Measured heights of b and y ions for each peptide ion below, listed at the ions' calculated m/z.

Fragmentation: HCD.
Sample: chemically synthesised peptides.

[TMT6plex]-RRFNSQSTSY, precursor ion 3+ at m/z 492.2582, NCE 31
<pre>
182.081; 100 "y1"
269.113; 48 "y2"
445.762; 5 "b5(2+)"
509.791; 19 "b6(2+)"
553.307; 24 "b7(2+)"
603.831; 34 "b8(2+)"
647.347; 44 "b9(2+)"
</pre>

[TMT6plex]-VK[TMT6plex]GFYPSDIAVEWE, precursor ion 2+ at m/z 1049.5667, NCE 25
<pre>
148.060; 3 "y1"
329.239; 2 "b1"
334.140; 12 "y2"
463.182; 3 "y3"
562.251; 2 "y4"
633.288; 2 "y5"
676.884; 20 "b8(2+)"
686.497; 2 "b2"
733.426; 16 "b9(2+)"
746.372; 2 "y6"
768.945; 40 "b10(2+)"
818.479; 57 "b11(2+)"
883.000; 100 "b12(2+)"
890.586; 2 "b4"
976.040; 20 "b13(2+)"
1045.484; 4 "y9"
1053.650; 8 "b5"
1352.761; 2 "b8"
1465.846; 2 "b9"
1536.883; 2 "b10"
1635.951; 1 "b11"
</pre>

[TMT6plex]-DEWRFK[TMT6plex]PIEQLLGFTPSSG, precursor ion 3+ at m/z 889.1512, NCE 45
<pre>
163.071; 20 "y2"
250.103; 32 "y3"
345.197; 69 "b1"
347.156; 51 "y4"
408.714; 9 "b4(2+)"
448.204; 7 "y5"
474.240; 39 "b2"
660.319; 10 "b3"
660.877; 26 "b6(2+)"
709.403; 16 "b7(2+)"
765.945; 18 "b8(2+)"
830.467; 93 "b9(2+)"
894.496; 100 "b10(2+)"
951.038; 15 "b11(2+)"
963.489; 14 "b5"
1036.091; 5 "b13(2+)"
</pre>

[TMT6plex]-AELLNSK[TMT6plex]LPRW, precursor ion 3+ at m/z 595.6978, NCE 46
<pre>
205.097; 3 "y1"
301.207; 30 "b1"
430.250; 100 "b2"
458.251; 22 "y3"
543.334; 82 "b3"
571.335; 9 "y4"
607.879; 33 "b7(2+)"
656.418; 39 "b4"
664.421; 4 "b8(2+)"
678.422; 3 "y9(2+)"
742.943; 3 "y10(2+)"
770.461; 26 "b5"
857.493; 17 "b6"
1015.625; 8 "y6"
1129.668; 10 "y7"
1242.752; 6 "y8"
</pre>

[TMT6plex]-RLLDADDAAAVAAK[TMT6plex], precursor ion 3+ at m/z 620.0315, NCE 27
<pre>
259.679; 1 "y3(2+)"
309.213; 3 "y4(2+)"
364.237; 13 "b4(2+)"
376.276; 19 "y1"
447.313; 47 "y2"
457.269; 16 "b6(2+)"
514.782; 45 "b7(2+)"
518.350; 83 "y3"
550.301; 21 "b8(2+)"
585.819; 54 "b9(2+)"
617.418; 29 "y4"
621.338; 100 "b10(2+)"
670.872; 34 "b11(2+)"
688.456; 14 "y5"
706.391; 15 "b12(2+)"
727.466; 1 "b4"
741.909; 3 "b13(2+)"
759.493; 3 "y6"
830.530; 5 "y7"
945.557; 2 "y8"
1028.557; 2 "b7"
1099.594; 2 "b8"
1170.632; 2 "b9"
1241.669; 4 "b10"
</pre>

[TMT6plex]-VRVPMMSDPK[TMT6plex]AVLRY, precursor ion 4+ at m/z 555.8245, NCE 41
<pre>
182.081; 2 "y1"
243.174; 22 "b2(2+)"
292.708; 2 "b3(2+)"
329.239; 4 "b1"
338.182; 2 "y2"
341.234; 2 "b4(2+)"
406.754; 5 "b5(2+)"
451.266; 3 "y3"
472.275; 4 "b6(2+)"
485.340; 3 "b2"
489.819; 1 "y6(2+)"
533.975; 11 "b10(3+)"
538.345; 100 "y7(2+)"
550.335; 3 "y4"
557.654; 17 "b11(3+)"
573.304; 85 "b8(2+)"
584.408; 1 "b3"
590.677; 9 "b12(3+)"
595.858; 2 "y8(2+)"
621.372; 6 "y5"
628.372; 4 "b13(3+)"
631.353; 2 "y14(3+)"
639.374; 5 "y9(2+)"
704.895; 5 "y10(2+)"
770.415; 3 "y11(2+)"
812.501; 1 "b5"
818.941; 3 "y12(2+)"
1075.682; 1 "y7"
1145.601; 3 "b8"
</pre>

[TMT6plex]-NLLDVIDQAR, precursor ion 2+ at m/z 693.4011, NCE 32
<pre>
175.119; 28 "y1"
246.156; 4 "y2"
344.213; 28 "b1"
374.215; 100 "y3"
457.297; 25 "b2"
489.242; 6 "y4"
570.381; 17 "b3"
602.326; 6 "y5"
685.408; 90 "b4"
701.394; 57 "y6"
784.477; 30 "b5"
816.421; 16 "y7"
897.561; 17 "b6"
929.505; 17 "y8"
1012.588; 52 "b7"
1042.589; 12 "y9"
1140.646; 6 "b8"
1211.683; 7 "b9"
</pre>

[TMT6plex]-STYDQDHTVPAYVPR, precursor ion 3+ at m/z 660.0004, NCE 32
<pre>
175.119; 4 "y1"
272.172; 6 "y2"
317.202; 1 "b1"
351.700; 4 "y6(2+)"
371.240; 2 "y3"
418.250; 2 "b2"
520.288; 6 "y9(2+)"
534.303; 2 "y4"
538.746; 36 "b7(2+)"
589.270; 48 "b8(2+)"
605.341; 4 "y5"
638.804; 12 "b9(2+)"
641.831; 2 "y11(2+)"
696.340; 18 "b4"
702.393; 100 "y6"
722.849; 2 "b11(2+)"
801.462; 18 "y7"
824.399; 2 "b5"
902.509; 15 "y8"
939.426; 20 "b6"
1039.568; 1 "y9"
</pre>

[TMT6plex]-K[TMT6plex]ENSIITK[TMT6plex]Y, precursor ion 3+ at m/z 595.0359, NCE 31
<pre>
182.081; 12 "y1"
294.218; 9 "b1(2+)"
358.739; 44 "b2(2+)"
415.760; 28 "b3(2+)"
459.276; 69 "b4(2+)"
515.818; 100 "b5(2+)"
539.339; 38 "y2"
572.361; 84 "b6(2+)"
622.884; 28 "b7(2+)"
640.387; 97 "y3"
753.471; 100 "y4"
866.555; 22 "y5"
917.546; 12 "b4"
953.587; 22 "y6"
1030.630; 9 "b5"
1067.630; 19 "y7"
1143.714; 12 "b6"
</pre>

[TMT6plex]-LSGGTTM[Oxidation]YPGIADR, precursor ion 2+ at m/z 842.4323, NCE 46
<pre>
175.119; 100 "y1"
290.146; 5 "y2"
343.254; 38 "b1"
361.183; 7 "y3"
430.286; 17 "b2"
474.267; 5 "y4"
487.308; 10 "b3"
531.289; 6 "y5"
544.329; 15 "b4"
628.341; 19 "y6"
645.377; 17 "b5"
746.425; 21 "b6"
791.405; 7 "y7"
893.460; 2 "b7"
</pre>

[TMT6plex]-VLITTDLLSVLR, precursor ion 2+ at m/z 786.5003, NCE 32
<pre>
175.119; 42 "y1"
288.203; 4 "y2"
329.239; 99 "b1"
387.271; 4 "y3"
442.323; 72 "b2"
474.303; 6 "y4"
555.407; 54 "b3"
587.388; 6 "y5"
656.454; 18 "b4"
700.472; 100 "y6"
757.502; 7 "b5"
815.499; 9 "y7"
872.529; 89 "b6"
916.546; 15 "y8"
985.613; 21 "b7"
1017.594; 55 "y9"
1098.697; 16 "b8"
1130.678; 49 "y10"
1185.729; 10 "b9"
1243.762; 84 "y11"
1284.798; 2 "b10"
1397.882; 10 "b11"
</pre>

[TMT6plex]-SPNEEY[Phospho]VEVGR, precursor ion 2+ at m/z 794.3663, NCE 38
<pre>
175.119; 36 "y1"
232.140; 38 "y2"
317.202; 100 "b1"
331.209; 53 "y3"
414.255; 3 "b2"
460.251; 11 "y4"
528.298; 12 "b3"
559.320; 8 "y5"
636.269; 7 "y10(2+)"
657.341; 19 "b4"
786.383; 38 "b5"
802.349; 13 "y6"
931.392; 10 "y7"
1029.413; 18 "b6"
1060.435; 2 "y8"
1128.481; 8 "b7"
1257.524; 17 "b8"
1271.530; 39 "y10"
1356.592; 5 "b9"
1413.614; 8 "b10"
</pre>

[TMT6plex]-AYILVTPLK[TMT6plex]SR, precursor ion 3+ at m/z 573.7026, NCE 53
<pre>
175.119; 20 "y1"
262.151; 6 "y2"
301.207; 69 "b1"
415.276; 3 "y5(2+)"
464.271; 100 "b2"
577.355; 52 "b3"
619.409; 2 "y3"
690.439; 18 "b4"
732.493; 2 "y4"
789.507; 2 "b5"
829.546; 7 "y5"
930.593; 2 "y6"
1029.662; 2 "y7"
1142.746; 2 "y8"
</pre>